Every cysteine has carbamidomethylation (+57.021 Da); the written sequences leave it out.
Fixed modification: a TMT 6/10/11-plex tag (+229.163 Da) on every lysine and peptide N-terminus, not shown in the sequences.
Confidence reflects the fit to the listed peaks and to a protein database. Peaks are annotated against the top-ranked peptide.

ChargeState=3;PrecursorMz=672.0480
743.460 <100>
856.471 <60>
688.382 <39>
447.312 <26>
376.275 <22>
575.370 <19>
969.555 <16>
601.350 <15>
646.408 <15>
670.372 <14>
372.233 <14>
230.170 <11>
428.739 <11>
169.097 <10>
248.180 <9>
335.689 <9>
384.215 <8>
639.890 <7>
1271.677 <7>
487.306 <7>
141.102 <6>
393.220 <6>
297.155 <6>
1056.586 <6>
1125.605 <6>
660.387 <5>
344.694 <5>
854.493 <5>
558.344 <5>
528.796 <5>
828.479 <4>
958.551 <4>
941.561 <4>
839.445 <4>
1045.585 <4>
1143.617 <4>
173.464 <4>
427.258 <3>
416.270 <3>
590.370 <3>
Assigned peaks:
141.10  PA-CO internal
169.10  PA internal
230.17  cleaved tag
297.16  QPA internal
372.23  y5++
376.28  y1+
416.27  b2+
447.31  y2+
487.31  b3+
558.34  y3-NH3+
575.37  y3+
601.35  b4+
646.41  y4+
660.39  a5+
670.37  b5-H2O+
688.38  b5+
743.46  y5+
828.48  a7+
839.45  b7-NH3+
854.49  y6-NH3+
856.47  b7+
941.56  a8+
958.55  y7+
969.56  b8+
1045.59  y8+
1056.59  b9+
1125.61  b10-H2O+
1143.62  b10+
1271.68  b11+
Proposed sequence: SVANSPALSSQPAQAK
Probability correct: 0.99
Mods: only the fixed ones; Molecular formula: C81[13C]8H150N22[15N]2O28; Theoretical neutral mass: 2013.1260 Da; Matched intensity: 86%; Bond coverage: 13 of 15; Protein: Proteophosphoglycan 5 (CTHT_0023600, G0S502); Precursor neutral mass: 2013.122 Da; Residues whose order the peaks leave open: S1-V2, P6-A7

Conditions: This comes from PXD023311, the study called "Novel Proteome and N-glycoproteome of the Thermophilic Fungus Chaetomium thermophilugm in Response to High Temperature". The sample is from Thermochaetoides thermophila. Conditions of this sample: strain: CGMCC 3.17990; material: mycelium; medium: CCM medium; time: 3 days growth; temperature: 30, 50 and 55 °C mixed in one TMT set; fraction: 13. Protease: trypsin. The instrument in this experiment was Q Exactive Plus; ions were fragmented by HCD.